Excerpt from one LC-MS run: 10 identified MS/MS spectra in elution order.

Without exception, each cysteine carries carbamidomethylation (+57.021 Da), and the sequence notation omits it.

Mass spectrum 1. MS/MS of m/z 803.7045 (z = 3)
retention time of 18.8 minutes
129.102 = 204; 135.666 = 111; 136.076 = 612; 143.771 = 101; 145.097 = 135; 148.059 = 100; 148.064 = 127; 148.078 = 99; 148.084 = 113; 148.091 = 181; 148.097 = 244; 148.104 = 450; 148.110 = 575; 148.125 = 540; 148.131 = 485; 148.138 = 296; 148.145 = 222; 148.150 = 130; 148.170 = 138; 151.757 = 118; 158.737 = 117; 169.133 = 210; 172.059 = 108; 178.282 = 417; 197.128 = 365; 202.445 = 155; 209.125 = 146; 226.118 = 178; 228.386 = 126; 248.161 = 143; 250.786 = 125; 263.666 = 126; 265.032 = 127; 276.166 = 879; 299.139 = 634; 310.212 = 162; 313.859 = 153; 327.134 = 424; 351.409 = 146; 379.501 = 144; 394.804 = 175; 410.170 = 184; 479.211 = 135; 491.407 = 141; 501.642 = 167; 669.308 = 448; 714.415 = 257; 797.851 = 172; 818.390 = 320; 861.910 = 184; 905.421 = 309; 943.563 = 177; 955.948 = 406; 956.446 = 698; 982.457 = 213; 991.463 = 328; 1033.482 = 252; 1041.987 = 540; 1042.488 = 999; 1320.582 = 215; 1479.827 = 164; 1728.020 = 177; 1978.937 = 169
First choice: YYTATSSGQLPSGSSPYDRDTR (strong)
Monoisotopic mass: 2408.0880 Da; Mass error: +1.5 ppm; Species: Escherichia coli
Fragment annotation:
m/z 136.08: imm(Y)
m/z 276.17: y2
m/z 299.14: a2
m/z 327.13: b2
m/z 410.17: b3-H2O
m/z 669.31: y12^2+
m/z 818.39: y15^2+
m/z 861.91: y16^2+
m/z 905.42: y17^2+
m/z 955.95: y18^2+
m/z 956.45: y18^2+ isotope
m/z 982.46: y19-H2O^2+
m/z 991.46: y19^2+
m/z 1033.48: y20-NH3^2+
m/z 1041.99: y20^2+
m/z 1042.49: y20^2+ isotope
m/z 1320.58: y12-NH3

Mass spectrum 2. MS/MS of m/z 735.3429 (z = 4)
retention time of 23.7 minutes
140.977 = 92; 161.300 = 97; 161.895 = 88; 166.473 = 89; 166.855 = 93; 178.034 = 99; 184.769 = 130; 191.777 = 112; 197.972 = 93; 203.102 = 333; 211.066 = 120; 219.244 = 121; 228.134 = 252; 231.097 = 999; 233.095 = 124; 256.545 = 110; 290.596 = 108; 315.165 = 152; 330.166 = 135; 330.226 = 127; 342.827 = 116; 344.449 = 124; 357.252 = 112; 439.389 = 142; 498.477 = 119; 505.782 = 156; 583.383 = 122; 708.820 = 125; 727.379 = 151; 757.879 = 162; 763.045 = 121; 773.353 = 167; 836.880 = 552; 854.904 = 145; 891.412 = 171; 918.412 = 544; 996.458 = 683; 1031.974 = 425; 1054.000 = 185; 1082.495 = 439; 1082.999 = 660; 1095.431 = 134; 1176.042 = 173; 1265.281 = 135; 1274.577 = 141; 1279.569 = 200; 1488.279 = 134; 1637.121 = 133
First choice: TEVAGMSVTAGVYGAAGHSSVDVKDDDGSR (strong)
Monoisotopic mass: 2937.3410 Da; Mass error: +0.5 ppm; Species: Escherichia coli
Fragment annotation:
m/z 203.10: a2
m/z 228.13: int(VAG)
m/z 231.10: b2
m/z 330.17: b3
m/z 708.82: y13^2+
m/z 836.88: y17^2+
m/z 891.41: y8
m/z 918.41: y18^2+
m/z 996.46: y20^2+
m/z 1031.97: y21^2+
m/z 1082.50: y22^2+
m/z 1083.00: y22^2+ isotope
m/z 1279.57: y12

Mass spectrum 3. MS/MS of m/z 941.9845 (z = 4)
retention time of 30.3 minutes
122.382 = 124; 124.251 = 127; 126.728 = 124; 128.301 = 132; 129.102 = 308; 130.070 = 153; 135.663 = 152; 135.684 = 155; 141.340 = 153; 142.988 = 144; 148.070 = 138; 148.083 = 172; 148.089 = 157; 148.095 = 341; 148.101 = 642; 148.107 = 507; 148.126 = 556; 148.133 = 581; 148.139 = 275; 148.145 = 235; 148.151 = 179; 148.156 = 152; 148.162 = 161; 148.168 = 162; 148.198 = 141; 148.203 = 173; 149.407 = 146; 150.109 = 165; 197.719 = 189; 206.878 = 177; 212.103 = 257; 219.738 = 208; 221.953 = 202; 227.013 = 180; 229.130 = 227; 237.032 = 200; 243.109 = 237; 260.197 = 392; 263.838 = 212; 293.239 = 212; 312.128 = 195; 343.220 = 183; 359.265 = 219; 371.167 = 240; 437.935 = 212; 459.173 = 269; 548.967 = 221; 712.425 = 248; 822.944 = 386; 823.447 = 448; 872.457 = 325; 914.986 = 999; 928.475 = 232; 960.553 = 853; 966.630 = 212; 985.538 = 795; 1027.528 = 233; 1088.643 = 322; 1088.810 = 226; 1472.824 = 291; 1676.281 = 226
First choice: KIVLEECLPNQQQNQNPSPCAEVKPNAGYVVLK (strong)
Monoisotopic mass: 3763.9026 Da; Mass error: +1.7 ppm; Species: Escherichia coli
Fragment annotation:
m/z 129.10: y1-H2O
m/z 243.11: int(NAG)
m/z 260.20: y2
m/z 359.27: y3
m/z 371.17: int(NQQ)
m/z 548.97: y15^3+
m/z 712.43: b6
m/z 822.94: y15^2+
m/z 823.45: y15^2+ isotope
m/z 872.46: b7
m/z 914.99: y17^2+
m/z 960.55: y9
m/z 985.54: b8
m/z 1027.53: y19-NH3^2+
m/z 1088.64: y10

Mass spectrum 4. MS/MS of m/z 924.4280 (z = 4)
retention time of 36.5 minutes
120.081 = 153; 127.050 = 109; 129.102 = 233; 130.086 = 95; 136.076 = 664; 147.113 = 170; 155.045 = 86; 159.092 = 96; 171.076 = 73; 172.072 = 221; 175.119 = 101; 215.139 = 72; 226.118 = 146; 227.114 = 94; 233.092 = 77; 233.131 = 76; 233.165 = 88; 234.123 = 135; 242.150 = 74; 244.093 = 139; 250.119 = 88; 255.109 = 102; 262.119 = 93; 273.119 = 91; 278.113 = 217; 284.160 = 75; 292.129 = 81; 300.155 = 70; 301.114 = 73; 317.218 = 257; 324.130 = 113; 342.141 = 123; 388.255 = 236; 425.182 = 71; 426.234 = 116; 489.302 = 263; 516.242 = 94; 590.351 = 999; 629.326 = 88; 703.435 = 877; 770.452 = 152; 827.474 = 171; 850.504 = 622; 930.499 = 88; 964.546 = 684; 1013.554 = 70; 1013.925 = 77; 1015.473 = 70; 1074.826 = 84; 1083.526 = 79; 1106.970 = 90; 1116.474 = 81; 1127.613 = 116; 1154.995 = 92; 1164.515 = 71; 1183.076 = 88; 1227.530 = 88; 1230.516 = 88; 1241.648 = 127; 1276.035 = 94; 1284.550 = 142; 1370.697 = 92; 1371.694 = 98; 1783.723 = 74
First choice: GNTSLYDHNDNTSDYSKNGAGIENYNFITTAGLK (strong)
Monoisotopic mass: 3693.6819 Da; Mass error: +0.3 ppm; Species: Escherichia coli
Fragment annotation:
m/z 120.08: imm(F)
m/z 129.10: y1-H2O
m/z 130.09: y1-NH3
m/z 136.08: imm(Y)
m/z 147.11: y1
m/z 155.05: b2-NH3
m/z 172.07: b2
m/z 215.14: int(IT)
m/z 234.12: int(NF-CO)
m/z 242.15: int(AGI)
m/z 244.09: int(EN)
m/z 250.12: int(NY-CO)
m/z 255.11: b3-H2O
m/z 262.12: int(NF)
m/z 273.12: b3
m/z 278.11: int(NY)
m/z 300.16: int(GIE)
m/z 317.22: y3
m/z 342.14: b4-H2O
m/z 388.26: y4
m/z 425.18: int(YNF)
m/z 489.30: y5
m/z 590.35: y6
m/z 703.44: y7
m/z 850.50: y8
m/z 964.55: y9
m/z 1013.93: b18^2+
m/z 1074.83: y29^3+
m/z 1127.61: y10
m/z 1227.53: b23^2+
m/z 1241.65: y11
m/z 1276.04: b24-NH3^2+
m/z 1284.55: b24^2+
m/z 1370.70: y12
m/z 1371.69: y12 isotope

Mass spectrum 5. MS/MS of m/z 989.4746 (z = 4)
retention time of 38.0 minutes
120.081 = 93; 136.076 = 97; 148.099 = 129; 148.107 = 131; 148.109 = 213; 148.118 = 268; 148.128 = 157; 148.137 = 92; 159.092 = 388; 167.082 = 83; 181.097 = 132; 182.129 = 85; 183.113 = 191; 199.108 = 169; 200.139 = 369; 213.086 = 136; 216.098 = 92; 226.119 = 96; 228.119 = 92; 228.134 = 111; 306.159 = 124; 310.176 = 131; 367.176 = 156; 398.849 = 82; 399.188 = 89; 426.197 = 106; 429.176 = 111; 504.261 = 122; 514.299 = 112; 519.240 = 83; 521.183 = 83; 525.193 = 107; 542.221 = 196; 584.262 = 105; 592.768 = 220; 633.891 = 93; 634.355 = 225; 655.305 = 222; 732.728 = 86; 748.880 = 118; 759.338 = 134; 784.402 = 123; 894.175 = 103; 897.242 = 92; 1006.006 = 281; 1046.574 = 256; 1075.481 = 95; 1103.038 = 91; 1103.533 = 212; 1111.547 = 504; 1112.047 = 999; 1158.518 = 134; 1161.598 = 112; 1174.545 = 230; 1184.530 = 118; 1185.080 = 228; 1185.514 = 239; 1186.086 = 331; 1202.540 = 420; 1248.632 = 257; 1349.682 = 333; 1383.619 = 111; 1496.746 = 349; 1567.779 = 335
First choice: QVTDGRSNNTEPTWFPDSQNLAFTSDQAGRPQVYK (strong)
Monoisotopic mass: 3953.8569 Da; Mass error: +3.1 ppm; Species: Escherichia coli
Fragment annotation:
m/z 120.08: imm(F)
m/z 136.08: imm(Y)
m/z 159.09: imm(W)
m/z 181.10: int(PT-H2O)
m/z 199.11: int(PT)
m/z 200.14: a2
m/z 213.09: int(PD)
m/z 216.10: int(NT)
m/z 226.12: int(PQ)
m/z 228.13: b2
m/z 310.18: y2
m/z 426.20: b4-H2O
m/z 542.22: int(PDSQN)
m/z 592.77: b11-H2O^2+
m/z 634.36: y5
m/z 655.31: int(PDSQNL)
m/z 748.88: y13^2+
m/z 784.40: y14^2+
m/z 1046.57: y9
m/z 1103.04: y20-NH3^2+
m/z 1103.53: y20-NH3^2+ isotope
m/z 1111.55: y20^2+
m/z 1112.05: y20^2+ isotope
m/z 1161.60: y10
m/z 1174.55: a11
m/z 1184.53: b11-H2O
m/z 1185.08: y21^2+
m/z 1185.51: b11-NH3
m/z 1202.54: b11
m/z 1248.63: y11
m/z 1349.68: y12
m/z 1383.62: b13-NH3
m/z 1496.75: y13
m/z 1567.78: y14

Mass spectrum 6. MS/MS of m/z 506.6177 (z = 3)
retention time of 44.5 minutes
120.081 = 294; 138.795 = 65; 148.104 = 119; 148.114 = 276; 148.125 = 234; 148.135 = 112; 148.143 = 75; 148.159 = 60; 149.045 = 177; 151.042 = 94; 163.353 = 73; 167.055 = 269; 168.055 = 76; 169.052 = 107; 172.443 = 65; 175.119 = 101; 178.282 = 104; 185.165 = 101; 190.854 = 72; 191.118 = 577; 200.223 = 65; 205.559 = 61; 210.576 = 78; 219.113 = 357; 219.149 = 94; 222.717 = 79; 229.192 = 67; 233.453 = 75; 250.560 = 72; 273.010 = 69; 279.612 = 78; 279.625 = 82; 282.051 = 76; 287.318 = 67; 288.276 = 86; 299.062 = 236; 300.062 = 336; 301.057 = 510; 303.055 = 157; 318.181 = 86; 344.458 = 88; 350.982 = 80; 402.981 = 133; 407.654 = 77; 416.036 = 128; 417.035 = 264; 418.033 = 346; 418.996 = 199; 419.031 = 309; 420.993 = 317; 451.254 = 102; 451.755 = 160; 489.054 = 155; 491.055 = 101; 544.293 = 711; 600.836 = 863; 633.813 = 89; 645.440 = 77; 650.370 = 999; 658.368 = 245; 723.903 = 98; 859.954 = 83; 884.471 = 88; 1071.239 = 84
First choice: AFVLWSRPSLWR (very strong)
Monoisotopic mass: 1516.8303 Da; Mass error: +0.6 ppm; Species: Escherichia coli
Fragment annotation:
m/z 120.08: imm(F)
m/z 175.12: y1
m/z 191.12: a2
m/z 219.11: b2
m/z 318.18: b3
m/z 451.25: y7^2+
m/z 544.29: y8^2+
m/z 600.84: y9^2+
m/z 650.37: y10^2+
m/z 658.37: y5
m/z 723.90: y11^2+
m/z 884.47: y7-NH3

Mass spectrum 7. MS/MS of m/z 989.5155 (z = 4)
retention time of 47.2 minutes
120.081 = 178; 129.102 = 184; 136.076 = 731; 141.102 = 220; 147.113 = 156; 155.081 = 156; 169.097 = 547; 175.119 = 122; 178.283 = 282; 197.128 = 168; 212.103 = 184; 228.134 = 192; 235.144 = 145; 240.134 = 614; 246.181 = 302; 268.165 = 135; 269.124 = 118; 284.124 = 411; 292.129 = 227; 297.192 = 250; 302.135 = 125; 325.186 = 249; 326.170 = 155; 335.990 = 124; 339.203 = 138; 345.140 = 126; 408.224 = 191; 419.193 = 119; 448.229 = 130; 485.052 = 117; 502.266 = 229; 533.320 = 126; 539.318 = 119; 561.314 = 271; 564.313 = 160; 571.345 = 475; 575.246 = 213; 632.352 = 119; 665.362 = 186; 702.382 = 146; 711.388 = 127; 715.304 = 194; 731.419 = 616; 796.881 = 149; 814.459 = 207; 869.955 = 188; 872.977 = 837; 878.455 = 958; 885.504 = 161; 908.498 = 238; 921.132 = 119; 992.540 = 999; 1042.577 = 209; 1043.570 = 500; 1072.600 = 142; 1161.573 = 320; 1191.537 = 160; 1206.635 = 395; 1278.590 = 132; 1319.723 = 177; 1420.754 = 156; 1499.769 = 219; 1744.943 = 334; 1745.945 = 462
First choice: RQYIAVM(+15.99)PGEYQGTVYVPAAPGGITLYGTGEKPIDVK (strong)
Monoisotopic mass: 3954.0237 Da; Mass error: +2.3 ppm; Species: Escherichia coli
Fragment annotation:
m/z 129.10: y1-H2O
m/z 136.08: imm(Y)
m/z 141.10: int(PA-CO)
m/z 147.11: y1
m/z 155.08: int(PG)
m/z 169.10: int(PA)
m/z 197.13: int(VP)
m/z 212.10: int(PGG)
m/z 228.13: int(GGI)
m/z 240.13: int(PAA)
m/z 246.18: y2
m/z 268.17: int(VPA)
m/z 284.12: int(PGE)
m/z 292.13: int(QY)
m/z 325.19: int(PGGI)
m/z 326.17: int(PID)
m/z 339.20: int(VPAA)
m/z 345.14: int(GTGE)
m/z 448.23: b3
m/z 533.32: a4
m/z 539.32: int(PGGITL)
m/z 561.31: b4
m/z 571.35: y5
m/z 575.25: int(PGEYQ)
m/z 632.35: b5
m/z 731.42: b6
m/z 796.88: b14-H2O^2+
m/z 814.46: b7-CH4SO
m/z 872.98: y17^2+
m/z 878.46: b7
m/z 885.50: y8
m/z 908.50: y18^2+
m/z 992.54: y20^2+
m/z 1043.57: y10
m/z 1161.57: b10
m/z 1206.64: y11
m/z 1319.72: y12
m/z 1744.94: y17
m/z 1745.95: y17 isotope

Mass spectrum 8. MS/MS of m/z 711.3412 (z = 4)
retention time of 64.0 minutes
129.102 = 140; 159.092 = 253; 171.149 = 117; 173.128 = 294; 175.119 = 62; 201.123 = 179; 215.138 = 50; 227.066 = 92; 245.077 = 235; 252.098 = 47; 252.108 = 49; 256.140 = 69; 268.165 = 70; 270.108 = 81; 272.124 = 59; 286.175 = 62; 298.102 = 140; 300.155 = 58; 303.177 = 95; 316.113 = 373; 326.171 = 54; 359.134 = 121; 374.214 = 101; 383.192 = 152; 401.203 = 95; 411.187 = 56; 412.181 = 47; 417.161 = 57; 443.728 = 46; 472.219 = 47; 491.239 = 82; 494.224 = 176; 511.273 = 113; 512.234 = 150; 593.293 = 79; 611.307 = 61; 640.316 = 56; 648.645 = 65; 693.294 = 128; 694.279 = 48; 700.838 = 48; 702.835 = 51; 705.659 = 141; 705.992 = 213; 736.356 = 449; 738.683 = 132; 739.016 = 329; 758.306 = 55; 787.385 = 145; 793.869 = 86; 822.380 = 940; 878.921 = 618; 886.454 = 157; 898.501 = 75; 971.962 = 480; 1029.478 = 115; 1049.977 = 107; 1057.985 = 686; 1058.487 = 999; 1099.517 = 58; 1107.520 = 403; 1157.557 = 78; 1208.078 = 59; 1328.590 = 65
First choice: EDALTVVGDWLGDARENDVFEHAGAR (very strong)
Monoisotopic mass: 2841.3318 Da; Mass error: +1.4 ppm; Species: Escherichia coli
Fragment annotation:
m/z 159.09: imm(W)
m/z 173.13: int(TV-CO)
m/z 175.12: y1
m/z 201.12: int(TV)
m/z 215.14: int(LT)
m/z 227.07: b2-H2O
m/z 245.08: b2
m/z 256.14: y5^2+
m/z 268.17: int(ALT-H2O)
m/z 272.12: int(VGD)
m/z 286.18: int(ALT)
m/z 298.10: b3-H2O
m/z 300.16: int(DAL)
m/z 303.18: y3
m/z 316.11: b3
m/z 359.13: int(GDW)
m/z 374.21: y4
m/z 401.20: int(DALT)
m/z 411.19: b4-H2O
m/z 443.73: y8^2+
m/z 472.22: int(GDWL)
m/z 491.24: y13^3+
m/z 511.27: y5
m/z 512.23: b5-H2O
m/z 611.31: b6-H2O
m/z 640.32: y6
m/z 700.84: y12^2+
m/z 705.66: y19^3+
m/z 705.99: y19^3+ isotope
m/z 736.36: y13^2+
m/z 738.68: y20^3+
m/z 739.02: y20^3+ isotope
m/z 787.39: y7
m/z 793.87: y14^2+
m/z 822.38: y15^2+
m/z 878.92: y16^2+
m/z 886.45: y8
m/z 971.96: y17^2+
m/z 1029.48: y18^2+
m/z 1057.99: y19^2+
m/z 1058.49: y19^2+ isotope
m/z 1107.52: y20^2+

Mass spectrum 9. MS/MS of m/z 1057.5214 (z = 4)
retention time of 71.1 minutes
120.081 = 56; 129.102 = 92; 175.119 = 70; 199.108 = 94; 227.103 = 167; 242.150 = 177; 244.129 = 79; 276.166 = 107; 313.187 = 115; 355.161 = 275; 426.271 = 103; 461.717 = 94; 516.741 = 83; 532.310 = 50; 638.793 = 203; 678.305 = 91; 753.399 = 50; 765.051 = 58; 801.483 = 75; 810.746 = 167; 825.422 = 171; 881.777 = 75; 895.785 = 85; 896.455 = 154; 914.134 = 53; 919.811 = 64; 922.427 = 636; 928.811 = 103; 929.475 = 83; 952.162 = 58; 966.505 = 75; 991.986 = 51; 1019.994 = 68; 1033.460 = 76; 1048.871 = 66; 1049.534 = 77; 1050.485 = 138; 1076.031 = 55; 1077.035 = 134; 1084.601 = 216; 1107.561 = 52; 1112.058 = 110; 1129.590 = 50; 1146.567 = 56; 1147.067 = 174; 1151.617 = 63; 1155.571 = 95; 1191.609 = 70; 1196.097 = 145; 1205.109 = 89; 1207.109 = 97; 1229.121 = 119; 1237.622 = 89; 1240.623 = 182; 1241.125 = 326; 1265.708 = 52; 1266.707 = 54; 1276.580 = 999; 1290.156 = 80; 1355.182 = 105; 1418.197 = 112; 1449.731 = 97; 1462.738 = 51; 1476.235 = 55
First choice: IQAILQAFHEIFGEGSCHIASVAVESGVPEQPFGSEETR (strong)
Monoisotopic mass: 4226.0379 Da; Mass error: +4.4 ppm; Species: Escherichia coli
Fragment annotation:
m/z 120.08: imm(F)
m/z 175.12: y1
m/z 199.11: int(PE-CO)
m/z 227.10: int(PE)
m/z 242.15: b2
m/z 244.13: int(SGV)
m/z 276.17: y2
m/z 313.19: b3
m/z 355.16: int(PEQ)
m/z 426.27: b4
m/z 461.72: y8^2+
m/z 516.74: y9-H2O^2+
m/z 638.79: y11^2+
m/z 678.31: y6
m/z 922.43: y8
m/z 1019.99: b18^2+
m/z 1033.46: y9-NH3
m/z 1050.49: y9
m/z 1112.06: b20^2+
m/z 1146.57: b21-H2O^2+
m/z 1147.07: b21-NH3^2+
m/z 1151.62: b10
m/z 1155.57: b21^2+
m/z 1196.10: b22-H2O^2+
m/z 1205.11: b22^2+
m/z 1240.62: b23^2+
m/z 1241.13: b23^2+ isotope
m/z 1276.58: y11
m/z 1290.16: b24^2+
m/z 1418.20: b27-NH3^2+
m/z 1476.24: b28^2+

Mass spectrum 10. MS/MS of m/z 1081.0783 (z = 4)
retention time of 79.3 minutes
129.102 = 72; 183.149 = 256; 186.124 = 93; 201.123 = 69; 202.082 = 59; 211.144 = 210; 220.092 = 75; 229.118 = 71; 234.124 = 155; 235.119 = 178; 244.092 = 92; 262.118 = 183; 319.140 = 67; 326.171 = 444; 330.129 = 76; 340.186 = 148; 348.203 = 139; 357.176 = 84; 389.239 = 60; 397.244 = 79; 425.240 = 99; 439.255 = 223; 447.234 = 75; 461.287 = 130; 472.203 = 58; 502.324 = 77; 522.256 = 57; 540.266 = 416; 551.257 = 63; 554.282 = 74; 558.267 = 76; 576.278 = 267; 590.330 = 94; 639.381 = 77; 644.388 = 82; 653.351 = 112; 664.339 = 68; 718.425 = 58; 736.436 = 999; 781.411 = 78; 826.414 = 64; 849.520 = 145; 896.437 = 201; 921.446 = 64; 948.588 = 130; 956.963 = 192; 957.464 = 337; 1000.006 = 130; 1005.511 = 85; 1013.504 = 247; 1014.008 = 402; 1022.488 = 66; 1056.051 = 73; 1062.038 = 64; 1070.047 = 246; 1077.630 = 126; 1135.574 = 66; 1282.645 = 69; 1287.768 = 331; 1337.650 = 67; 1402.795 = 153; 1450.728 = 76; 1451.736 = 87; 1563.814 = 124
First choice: NFGKEPALFAGLDHATGDAIIPIDVDLQDPIEVIPHLIEK (strong)
Monoisotopic mass: 4320.2682 Da; Mass error: +3.7 ppm; Species: Escherichia coli
Fragment annotation:
m/z 129.10: y1-H2O
m/z 183.15: int(IP-CO)
m/z 186.12: int(GK)
m/z 201.12: int(LD-CO)
m/z 211.14: int(IP)
m/z 229.12: int(LD)
m/z 234.12: a2
m/z 235.12: int(PH)
m/z 244.09: int(QD)
m/z 262.12: b2
m/z 319.14: b3
m/z 326.17: int(PID)
m/z 330.13: int(DVD)
m/z 340.19: int(PIE)
m/z 348.20: int(IPH)
m/z 357.18: int(DLQ)
m/z 389.24: y3
m/z 425.24: int(PIDV)
m/z 439.26: int(IPID)
m/z 447.23: b4
m/z 461.29: int(IPHL)
m/z 472.20: int(DLQD)
m/z 502.32: y4
m/z 540.27: int(PIDVD)
m/z 558.27: b5-H2O
m/z 576.28: b5
m/z 590.33: int(PHLIE)
m/z 639.38: y5
m/z 644.39: y11^2+
m/z 653.35: int(PIDVDL)
m/z 718.43: y6-H2O
m/z 736.44: y6
m/z 826.41: b16-H2O^2+
m/z 849.52: y7
m/z 921.45: b18^2+
m/z 948.59: y8
m/z 956.96: b19^2+
m/z 957.46: b19^2+ isotope
m/z 1013.50: b20^2+
m/z 1014.01: b20^2+ isotope
m/z 1070.05: b21^2+
m/z 1077.63: y9
m/z 1287.77: y11
m/z 1402.80: y12
m/z 1451.74: b28-NH3^2+

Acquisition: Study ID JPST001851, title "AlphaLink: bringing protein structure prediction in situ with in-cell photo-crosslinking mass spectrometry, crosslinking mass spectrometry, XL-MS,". The sample is from Escherichia coli. Sample details: run type: fraction series; strain: K12; material: cells; treatment: photo-leucine labelling and in-cell UV crosslinking; dose: 0.75 mM photo-leucine; time: 22 h growth; medium: M9 minimal medium with 0.2% glucose; extract: membrane fraction, crosslinked peptides enriched by SCX and SEC; fraction: SCX18_SEC6. Protease: trypsin. The instrument in this experiment was Orbitrap Fusion Lumos.